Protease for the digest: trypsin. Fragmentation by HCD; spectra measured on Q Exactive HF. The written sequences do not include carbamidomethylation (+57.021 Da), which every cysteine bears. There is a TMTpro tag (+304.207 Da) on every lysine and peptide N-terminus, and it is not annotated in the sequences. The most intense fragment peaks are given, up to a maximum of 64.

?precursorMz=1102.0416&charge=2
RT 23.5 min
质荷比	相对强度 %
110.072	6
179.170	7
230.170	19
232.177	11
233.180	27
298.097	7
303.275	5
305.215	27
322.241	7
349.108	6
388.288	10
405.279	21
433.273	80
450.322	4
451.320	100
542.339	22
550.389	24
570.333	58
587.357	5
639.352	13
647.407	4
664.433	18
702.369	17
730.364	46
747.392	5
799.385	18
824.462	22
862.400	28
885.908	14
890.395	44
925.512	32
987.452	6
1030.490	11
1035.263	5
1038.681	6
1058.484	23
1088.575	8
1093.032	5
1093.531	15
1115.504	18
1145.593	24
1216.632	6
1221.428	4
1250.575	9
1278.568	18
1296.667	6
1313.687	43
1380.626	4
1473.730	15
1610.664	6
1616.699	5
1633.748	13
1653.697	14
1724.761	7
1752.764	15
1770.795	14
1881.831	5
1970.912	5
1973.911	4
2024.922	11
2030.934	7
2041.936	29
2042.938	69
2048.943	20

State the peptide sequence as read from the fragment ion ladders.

With m/z 1102.0416 and charge 2+, the precursor has a neutral mass of 2202.069 Da.

Beginning at water plus a proton (19.018), read the y ions from the C-terminus:
y1 451.320: +432.302 = K(+304.21)
y2 550.389: +99.069 = V
y3 664.433: +114.044 = N
y4 824.462: +160.029 = C(+57.02)
y5 925.512: +101.050 = T
y6 1088.575: +163.063 = Y
y7 1145.593: +57.018 = G
y8 1216.632: +71.039 = A
y9 1313.687: +97.055 = P
y10 1473.730: +160.043 = C(+57.02)
y11 1633.748: +160.018 = C(+57.02)
y12 1770.795: +137.047 = H
Step from the final y ion to the whole peptide (MH+): 432.28 = Q with the terminal +304.21

Series: b; read from: N-terminus; start: a proton (1.007):
b1 433.273: +432.266 = Q with the terminal +304.21
b2 570.333: +137.060 = H
b3 730.364: +160.031 = C(+57.02)
b4 890.395: +160.031 = C(+57.02)
b5 987.452: +97.057 = P
b6 1058.484: +71.032 = A
b7 1115.504: +57.020 = G
b8 1278.568: +163.064 = Y
b ion 1653.697: +375.129 = residues not identified by this step
b ion 1752.764: +99.067 = V
How far from the last b ion to MH+ minus water? 432.30 = K(+304.21)

Calculated mass 2202.063 Da; matched peptide QHCCPAGYTCNVK.

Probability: 99%
Peak assignments:
- 110.072: immonium H
- 298.097: internal-HC
- 305.215: cleaved tag
- 405.279: a1
- 433.273: b1
- 451.320: y1
- 542.339: a2
- 550.389: y2
- 570.333: b2
- 647.407: y3-NH3
- 664.433: y3
- 702.369: a3
- 730.364: b3
- 824.462: y4
- 862.400: a4
- 885.908: y12++
- 890.395: b4
- 925.512: y5
- 987.452: b5
- 1030.490: a6
- 1058.484: b6
- 1088.575: y6
- 1093.032: prec-H2O++
- 1093.531: prec-NH3++
- 1115.504: b7
- 1145.593: y7
- 1216.632: y8
- 1250.575: a8
- 1278.568: b8
- 1296.667: y9-NH3
- 1313.687: y9
- 1473.730: y10
- 1633.748: y11
- 1653.697: b11
- 1724.761: a12
- 1752.764: b12
- 1770.795: y12